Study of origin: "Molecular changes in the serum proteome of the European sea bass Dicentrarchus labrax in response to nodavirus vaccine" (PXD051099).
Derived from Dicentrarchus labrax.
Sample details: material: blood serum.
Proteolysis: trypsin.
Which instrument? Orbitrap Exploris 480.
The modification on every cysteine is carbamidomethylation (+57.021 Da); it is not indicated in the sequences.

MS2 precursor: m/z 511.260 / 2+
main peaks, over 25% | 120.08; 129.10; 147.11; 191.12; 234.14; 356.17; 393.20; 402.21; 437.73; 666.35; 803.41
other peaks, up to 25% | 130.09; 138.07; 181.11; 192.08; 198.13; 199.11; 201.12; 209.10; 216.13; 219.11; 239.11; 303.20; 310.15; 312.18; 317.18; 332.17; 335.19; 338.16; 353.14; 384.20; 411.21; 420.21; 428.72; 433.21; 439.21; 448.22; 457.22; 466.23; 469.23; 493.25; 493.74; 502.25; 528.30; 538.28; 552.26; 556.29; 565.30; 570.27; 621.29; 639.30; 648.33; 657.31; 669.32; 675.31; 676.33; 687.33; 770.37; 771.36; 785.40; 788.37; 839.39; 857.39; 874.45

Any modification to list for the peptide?
No.

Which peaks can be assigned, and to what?
147.11 y1 +K, 234.14 y2 +S, 335.19 y3 +T, 466.23 y4 +M, 565.30 y5 +V, 666.35 y6 +T, 803.41 y7 +H, 402.21 y7^2, 874.45 y8 +A, 437.73 y8^2, 219.11 b2 +FA, 356.17 b3 +H, 457.22 b4 +T, 556.29 b5 +V, 687.33 b6 +M, 788.37 b7 +T, 129.10 y1-H2O, 130.09 y1-NH3, 216.13 y2-H2O, 317.18 y3-H2O, 448.22 y4-H2O, 648.33 y6-H2O, 785.40 y7-H2O, 393.20 y7-H2O^2, 428.72 y8-H2O^2, 439.21 b4-H2O, 538.28 b5-H2O, 669.32 b6-H2O, 770.37 b7-H2O, 857.39 b8-H2O, 191.12 a2, 528.30 a5, 502.25 parent-H2O^2, 181.11 internal AH-CO, 201.12 internal TV, 209.10 internal AH, 239.11 internal HT, 310.15 internal AHT, 332.17 internal TVM, 433.21 internal TVMT, 120.08 F immonium

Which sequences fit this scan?
FAHTVMTSK
Estimated confidence: high